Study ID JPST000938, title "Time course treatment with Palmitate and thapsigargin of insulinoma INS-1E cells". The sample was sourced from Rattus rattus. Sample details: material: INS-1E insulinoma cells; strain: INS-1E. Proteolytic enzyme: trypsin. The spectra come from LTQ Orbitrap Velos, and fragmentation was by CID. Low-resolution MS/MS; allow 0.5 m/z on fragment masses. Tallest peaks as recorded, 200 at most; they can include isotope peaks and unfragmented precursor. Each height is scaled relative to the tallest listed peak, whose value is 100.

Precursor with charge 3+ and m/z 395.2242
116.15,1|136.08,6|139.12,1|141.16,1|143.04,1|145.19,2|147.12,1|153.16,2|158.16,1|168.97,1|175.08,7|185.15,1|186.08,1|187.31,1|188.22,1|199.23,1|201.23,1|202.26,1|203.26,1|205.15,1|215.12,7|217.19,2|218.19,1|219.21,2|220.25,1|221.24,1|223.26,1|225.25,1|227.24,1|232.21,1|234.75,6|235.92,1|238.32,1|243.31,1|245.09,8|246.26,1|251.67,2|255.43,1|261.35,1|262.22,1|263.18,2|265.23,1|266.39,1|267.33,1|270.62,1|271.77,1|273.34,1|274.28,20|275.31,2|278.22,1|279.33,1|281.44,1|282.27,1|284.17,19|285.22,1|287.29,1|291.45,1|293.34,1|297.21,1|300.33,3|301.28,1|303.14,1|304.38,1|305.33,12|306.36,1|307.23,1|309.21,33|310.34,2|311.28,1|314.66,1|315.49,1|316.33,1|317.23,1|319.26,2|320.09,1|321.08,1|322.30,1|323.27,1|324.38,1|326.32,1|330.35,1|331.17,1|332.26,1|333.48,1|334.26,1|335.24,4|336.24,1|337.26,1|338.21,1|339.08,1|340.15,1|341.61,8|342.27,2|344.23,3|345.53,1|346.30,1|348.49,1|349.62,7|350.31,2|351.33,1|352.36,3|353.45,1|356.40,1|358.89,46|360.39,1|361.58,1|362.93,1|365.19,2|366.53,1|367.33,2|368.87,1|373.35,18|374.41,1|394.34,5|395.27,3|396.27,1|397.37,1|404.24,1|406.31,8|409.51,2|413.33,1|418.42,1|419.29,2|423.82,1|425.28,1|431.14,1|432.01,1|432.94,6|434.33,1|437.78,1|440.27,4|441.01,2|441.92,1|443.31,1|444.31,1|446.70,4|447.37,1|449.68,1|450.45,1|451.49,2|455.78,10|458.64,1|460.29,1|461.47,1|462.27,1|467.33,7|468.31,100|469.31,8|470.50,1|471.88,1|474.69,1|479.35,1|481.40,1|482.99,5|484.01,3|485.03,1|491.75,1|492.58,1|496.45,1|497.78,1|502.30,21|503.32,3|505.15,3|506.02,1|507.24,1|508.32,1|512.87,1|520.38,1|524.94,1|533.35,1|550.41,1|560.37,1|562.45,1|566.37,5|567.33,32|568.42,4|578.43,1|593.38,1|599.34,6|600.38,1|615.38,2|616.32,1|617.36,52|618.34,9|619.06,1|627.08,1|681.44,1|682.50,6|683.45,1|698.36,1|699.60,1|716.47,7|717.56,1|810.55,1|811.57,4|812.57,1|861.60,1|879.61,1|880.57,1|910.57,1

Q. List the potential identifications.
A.
  [iTRAQ8plex]-YVDEVVR [99%]

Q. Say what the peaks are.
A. 468.31 b1; 617.36 y5; 358.89 y6++; 309.21 y5++; 567.33 b2; 502.30 y4; 274.28 y2; 284.17 b2++; 373.35 y3; 455.78 b5++; 618.34 y5 13C; 406.31 b4++; 469.31 b1 13C; 175.08 y1; 716.47 y6; 599.34 y5-H2O; 682.50 b3; 136.08 imm(Y); 811.57 b4; 568.42 b2 13C; 440.27 a1; 503.32 y4 13C; 717.56 y6 13C; 600.38 y5-H2O 13C; 812.57 b4 13C; 683.45 b3 13C; 374.41 y3 13C

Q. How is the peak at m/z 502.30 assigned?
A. The annotation at m/z 502.30 is y4, which stands for the last 4 residues (EVVR), charge 1+.